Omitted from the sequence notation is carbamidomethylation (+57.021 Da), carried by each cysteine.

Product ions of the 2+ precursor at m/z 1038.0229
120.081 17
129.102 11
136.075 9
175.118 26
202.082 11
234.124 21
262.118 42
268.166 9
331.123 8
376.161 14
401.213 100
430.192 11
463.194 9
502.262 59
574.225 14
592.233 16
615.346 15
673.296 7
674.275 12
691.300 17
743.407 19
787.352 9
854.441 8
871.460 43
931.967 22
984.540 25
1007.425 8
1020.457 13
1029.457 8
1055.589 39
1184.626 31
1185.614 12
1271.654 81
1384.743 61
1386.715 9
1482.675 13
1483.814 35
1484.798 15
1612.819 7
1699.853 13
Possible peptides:
- NFNSEVLSEAIQQLTPER: 99%
Modified residues: none
Molecular formula: C89H143N25O32
Theoretical neutral mass: 2074.0331 Da
Intensity explained: 85%
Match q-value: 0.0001
From protein: Peptidase M16 N-terminal domain-containing protein (AXG93_786s1010, A0A176WJH7)
Organism: Marchantia polymorpha
Order not shown by the fragments: N1-F2, P16-E17
Labelled peaks:
401.213	y(3)
1271.654	y(11)
1384.743	y(12)
502.262	y(4)
871.460	y(7)
262.118	b(2)
1055.589	y(9)
1483.814	y(13)
1184.626	y(10)
175.118	y(1)
984.540	y(8)
234.124	a(2)
743.407	y(6)
691.300	b(6)
120.081	Imm-F
592.233	b(5)
615.346	y(5)
574.225	b(5)-H2O
376.161	b(3)
1020.457	b(9)
674.275	b(6)-NH3
202.082	int(NS)
430.192	int(NSEV)
787.352	b(7)-NH3
463.194	b(4)
854.441	y(7)-NH3
331.123	int(NSE)
673.296	b(6)-H2O

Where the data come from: The specimen is from Marchantia polymorpha. The sample: run type: fraction series; material: thallus with rhizoids; pooled conditions: Tak-1, Tak-2, Mpfer-1, Mpmri-1; extract: strong cation exchange fractionation; fraction: SCX fraction 7. Proteolytic enzyme: trypsin. Acquisition details: instrument Q Exactive Plus, fragmentation HCD.